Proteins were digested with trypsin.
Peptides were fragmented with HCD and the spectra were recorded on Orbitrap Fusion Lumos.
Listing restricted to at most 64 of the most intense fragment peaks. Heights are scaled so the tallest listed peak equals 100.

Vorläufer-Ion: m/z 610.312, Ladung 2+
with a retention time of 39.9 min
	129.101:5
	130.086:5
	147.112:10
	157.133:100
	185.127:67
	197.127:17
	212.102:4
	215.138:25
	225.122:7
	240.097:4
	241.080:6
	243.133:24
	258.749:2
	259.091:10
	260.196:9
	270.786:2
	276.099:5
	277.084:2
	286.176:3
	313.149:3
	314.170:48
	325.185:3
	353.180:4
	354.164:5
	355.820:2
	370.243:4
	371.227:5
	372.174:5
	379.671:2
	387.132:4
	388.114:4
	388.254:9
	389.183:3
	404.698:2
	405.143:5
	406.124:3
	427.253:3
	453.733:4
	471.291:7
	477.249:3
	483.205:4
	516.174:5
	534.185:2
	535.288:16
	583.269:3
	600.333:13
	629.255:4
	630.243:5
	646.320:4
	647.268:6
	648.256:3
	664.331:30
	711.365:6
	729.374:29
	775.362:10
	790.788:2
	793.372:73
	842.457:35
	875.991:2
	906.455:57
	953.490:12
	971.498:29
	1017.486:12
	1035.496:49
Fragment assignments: 157.133 (a2); 793.372 (y6); 185.127 (b2); 906.455 (y7); 1035.496 (y8); 314.170 (b3); 842.457 (y7-CH4SO); 664.331 (y5); 971.498 (y8-CH4SO); 729.374 (y6-CH4SO); 215.138 (internal LE-CO); 243.133 (internal LE); 535.288 (y4); 600.333 (y5-CH4SO); 1017.486 (y8-H2O); 775.362 (y6-H2O); 147.112 (y1); 259.091 (internal EE); 388.254 (y3); 260.196 (y2); 471.291 (y4-CH4SO); 225.122 (internal LE-H2O); 241.080 (internal EE-H2O); 372.174 (internal EIE); 405.143 (internal EM[+15.9949]Q); 129.101 (y1-H2O); 354.164 (internal EIE-H2O); 276.099 (internal M[+15.9949]Q); 371.227 (y3-NH3); 130.086 (y1-NH3); 387.132 (internal EM[+15.9949]Q-H2O); 453.733 (y7^2); 370.243 (y3-H2O); 388.114 (internal EEM[+15.9949]-H2O); 646.320 (y5-H2O); 427.253 (b4); 286.176 (a3); 406.124 (internal EEM[+15.9949]); 389.183 (internal M[+15.9949]QL); 534.185 (internal EEM[+15.9949]Q); 277.084 (internal EM[+15.9949])
First choice: ALEIEEM[+15.9949]QLK
Confidence in the match: 0.99
Other contenders: -
Mods: oxidation on M7 | Formula: C52H90N12O19S | Theoretical neutral mass: 1218.6166 Da | Intensity explained: 88% | Bond coverage: 8 of 9 | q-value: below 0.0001